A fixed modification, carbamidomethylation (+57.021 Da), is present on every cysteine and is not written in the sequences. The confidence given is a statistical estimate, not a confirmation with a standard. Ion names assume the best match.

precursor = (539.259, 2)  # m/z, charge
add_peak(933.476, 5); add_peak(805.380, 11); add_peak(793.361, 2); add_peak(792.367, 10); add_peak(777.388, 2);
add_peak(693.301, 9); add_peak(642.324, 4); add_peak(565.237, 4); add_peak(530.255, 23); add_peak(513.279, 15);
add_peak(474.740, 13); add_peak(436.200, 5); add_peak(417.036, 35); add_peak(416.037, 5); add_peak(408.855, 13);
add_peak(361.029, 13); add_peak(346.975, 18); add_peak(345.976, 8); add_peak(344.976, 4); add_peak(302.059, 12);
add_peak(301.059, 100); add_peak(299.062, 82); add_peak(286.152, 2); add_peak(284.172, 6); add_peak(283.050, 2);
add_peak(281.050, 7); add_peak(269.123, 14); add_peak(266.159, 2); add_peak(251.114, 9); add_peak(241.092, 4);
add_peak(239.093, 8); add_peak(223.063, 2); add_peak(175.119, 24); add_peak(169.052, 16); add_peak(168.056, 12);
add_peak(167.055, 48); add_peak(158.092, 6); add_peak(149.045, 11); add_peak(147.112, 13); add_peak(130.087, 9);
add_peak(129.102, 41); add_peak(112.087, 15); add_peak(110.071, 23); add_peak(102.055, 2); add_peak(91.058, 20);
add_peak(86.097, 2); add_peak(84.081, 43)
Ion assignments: 102.06: a1, 112.09: imm. R-NH3, 158.09: y1-NH3, 175.12: y1, 269.12: b2-NH3, 286.15: b2, 436.20: y3, 474.74: y7++, 513.28: b4, 530.26: p-H2O++, 565.24: y4, 642.32: b5, 693.30: y5, 792.37: y6
Shortlist:
- ERVQETCR (99%)
Modifications: only the fixed ones | Monoisotopic mass: 1076.5033 Da | Explained intensity: 20% | Bonds covered: 6 of 7 | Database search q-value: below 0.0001

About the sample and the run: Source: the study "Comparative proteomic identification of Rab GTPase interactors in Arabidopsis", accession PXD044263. Organism of origin: Arabidopsis thaliana. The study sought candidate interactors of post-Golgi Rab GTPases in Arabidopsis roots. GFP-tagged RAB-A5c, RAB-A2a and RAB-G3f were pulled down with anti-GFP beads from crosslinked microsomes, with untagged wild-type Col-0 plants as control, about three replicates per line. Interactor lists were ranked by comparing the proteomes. Recorded for this sample: strain: Col-0; material: roots; treatment: naphthyl acetic acid; dose: 5 µM; time: 3 days after treatment (17 days growth); medium: 0.3x Murashige and Skoog, 1% sucrose, liquid; extract: anti-GFP co-immunoprecipitation of crosslinked microsomes. Digestion: trypsin. Source instrument: Q Exactive.